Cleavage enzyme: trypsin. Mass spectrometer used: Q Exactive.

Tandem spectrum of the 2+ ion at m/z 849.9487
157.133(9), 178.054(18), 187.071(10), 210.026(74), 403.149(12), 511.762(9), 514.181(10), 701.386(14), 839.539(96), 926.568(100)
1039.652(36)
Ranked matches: {"SGEEEQLSPGQIALLK": 0.90}
Modifications: none | Calculated monoisotopic mass: 1697.8836 Da | Error: -0.4 ppm | Matched intensity: 68% | Observed mass: 1697.883 Da
Fragment assignments: 187.071 [int(GE)], 403.149 [b4], 514.181 [b5-H2O], 839.539 [y8], 926.568 [y9], 1039.652 [y10]